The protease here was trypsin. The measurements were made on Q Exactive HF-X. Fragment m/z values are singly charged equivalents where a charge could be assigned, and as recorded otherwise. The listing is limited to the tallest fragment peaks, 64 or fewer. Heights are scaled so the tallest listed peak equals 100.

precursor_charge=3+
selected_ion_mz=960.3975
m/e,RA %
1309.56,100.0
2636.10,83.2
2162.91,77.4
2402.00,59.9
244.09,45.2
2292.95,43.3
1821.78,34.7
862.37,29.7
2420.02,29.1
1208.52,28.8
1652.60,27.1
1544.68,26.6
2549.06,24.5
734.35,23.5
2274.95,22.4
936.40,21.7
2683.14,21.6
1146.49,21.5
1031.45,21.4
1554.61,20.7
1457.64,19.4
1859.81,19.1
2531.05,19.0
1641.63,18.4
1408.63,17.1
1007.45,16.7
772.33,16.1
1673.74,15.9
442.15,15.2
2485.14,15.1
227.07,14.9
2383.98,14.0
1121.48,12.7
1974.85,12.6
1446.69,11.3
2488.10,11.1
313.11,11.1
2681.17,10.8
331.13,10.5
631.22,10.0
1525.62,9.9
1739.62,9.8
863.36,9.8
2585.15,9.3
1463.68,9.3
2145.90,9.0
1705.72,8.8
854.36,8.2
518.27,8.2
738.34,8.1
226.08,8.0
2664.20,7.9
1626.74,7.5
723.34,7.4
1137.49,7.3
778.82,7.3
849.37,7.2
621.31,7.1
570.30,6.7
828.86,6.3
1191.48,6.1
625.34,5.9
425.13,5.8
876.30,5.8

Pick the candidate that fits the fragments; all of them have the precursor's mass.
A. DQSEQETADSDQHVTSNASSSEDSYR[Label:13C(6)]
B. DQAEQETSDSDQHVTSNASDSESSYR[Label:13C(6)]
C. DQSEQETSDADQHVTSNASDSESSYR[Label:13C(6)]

DQSEQETSDADQHVTSNASDSESSYR[Label:13C(6)] (C). Matches among the b and y ions: 16 for A, 12 for B and 20 for C.

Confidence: 0.99
Interpreted peaks: y4 = 518.27 | y6 = 734.35 | y7 = 849.37 | y8 = 936.40 | y9 = 1007.45 | y10 = 1121.48 | y11 = 1208.52 | y12 = 1309.56 | y13 = 1408.63 | y15 = 1673.74 | y17 = 1859.81 | y18 = 1974.85 | y19^2 = 1031.45 | y20 = 2162.91 | y21^2 = 1146.49 | y22 = 2420.02 | y23 = 2549.06 | y24 = 2636.10 | b2 = 244.09 | b3 = 331.13 | y11-NH3 = 1191.48 | y15-NH3^2 = 828.86 | y20-NH3 = 2145.90 | y21-NH3 = 2274.95 | y21-H2O^2 = 1137.49 | y22-H2O = 2402.00 | y23-H2O = 2531.05 | b2-H2O = 226.08 | b2-NH3 = 227.07 | b3-H2O = 313.11 | b4-H2O = 442.15